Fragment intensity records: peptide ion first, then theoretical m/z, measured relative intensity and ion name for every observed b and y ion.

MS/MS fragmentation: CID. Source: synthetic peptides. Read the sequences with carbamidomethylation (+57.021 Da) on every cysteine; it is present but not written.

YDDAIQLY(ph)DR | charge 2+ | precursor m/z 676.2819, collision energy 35
279.098 / 800 "b2" | 290.146 / 1000 "y2" | 387.663 / 600 "y5++" | 394.124 / 2800 "b3" | 444.205 / 600 "y6++" | 465.162 / 4199 "b4" | 479.723 / 100 "y7++" | 533.176 / 8998 "y3" | 537.237 / 1000 "y8++" | 578.246 / 7099 "b5"
594.750 / 800 "y9++" | 646.260 / 9999 "y4" | 706.304 / 2800 "b6" | 774.318 / 4899 "y5" | 819.388 / 3401 "b7" | 887.402 / 6899 "y6" | 958.439 / 2400 "y7" | 1062.418 / 1300 "b8" | 1073.466 / 2800 "y8" | 1177.445 / 800 "b9"
1188.493 / 600 "y9"

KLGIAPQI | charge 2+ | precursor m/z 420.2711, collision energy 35
132.102 / 1400 "y1" | 242.186 / 700 "b2" | 260.160 / 400 "y2" | 290.694 / 200 "b6++" | 299.208 / 400 "b3" | 354.724 / 4599 "b7++" | 357.213 / 3798 "y3" | 412.292 / 9999 "b4" | 428.250 / 4599 "y4" | 483.329 / 5000 "b5"
580.382 / 300 "b6" | 598.356 / 400 "y6" | 708.440 / 7402 "b7"

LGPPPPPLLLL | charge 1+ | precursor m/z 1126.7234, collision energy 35
559.324 / 100 "b6" | 656.377 / 100 "b7" | 665.460 / 400 "y6" | 762.512 / 3501 "y7" | 769.461 / 800 "b8" | 859.565 / 2199 "y8" | 882.545 / 1899 "b9" | 956.618 / 9999 "y9" | 995.629 / 3200 "b10" | 1013.639 / 400 "y10"

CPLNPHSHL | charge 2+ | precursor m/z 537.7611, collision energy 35
247.130 / 100 "y4++" | 258.091 / 600 "b2" | 269.161 / 1200 "y2" | 295.656 / 500 "y5++" | 352.677 / 600 "y6++" | 356.193 / 2099 "y3" | 371.175 / 4699 "b3" | 403.684 / 100 "b7++" | 409.219 / 1400 "y7++" | 457.746 / 2600 "y8++"
472.214 / 7402 "b8++" | 485.218 / 4699 "b4" | 493.252 / 1700 "y4" | 582.270 / 300 "b5" | 590.305 / 9999 "y5" | 704.347 / 3501 "y6" | 719.329 / 1400 "b6" | 806.361 / 1100 "b7" | 817.432 / 1500 "y7" | 914.484 / 300 "y8"
943.420 / 100 "b8"

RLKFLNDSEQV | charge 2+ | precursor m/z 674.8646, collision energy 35
246.145 / 900 "y2" | 270.192 / 700 "b2" | 375.187 / 200 "y3" | 398.287 / 1500 "b3" | 444.259 / 700 "b7++" | 462.219 / 600 "y4" | 487.775 / 300 "b8++" | 540.272 / 200 "y9++" | 545.356 / 1200 "b4" | 552.296 / 1100 "b9++"
577.246 / 300 "y5" | 616.325 / 9999 "b10++" | 658.440 / 2199 "b5" | 691.289 / 200 "y6" | 772.483 / 1500 "b6" | 804.373 / 500 "y7" | 887.510 / 4499 "b7" | 951.442 / 600 "y8" | 974.542 / 800 "b8" | 1079.537 / 200 "y9"
1103.584 / 3899 "b9"

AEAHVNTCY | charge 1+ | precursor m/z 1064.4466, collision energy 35
342.112 / 300 "y2" | 409.183 / 3100 "b4" | 443.159 / 300 "y3" | 508.251 / 9999 "b5" | 557.202 / 300 "y4" | 622.294 / 4399 "b6" | 656.271 / 800 "y5" | 723.342 / 5297 "b7" | 793.330 / 4499 "y6" | 864.367 / 9198 "y7"
883.373 / 6401 "b8" | 993.409 / 200 "y8"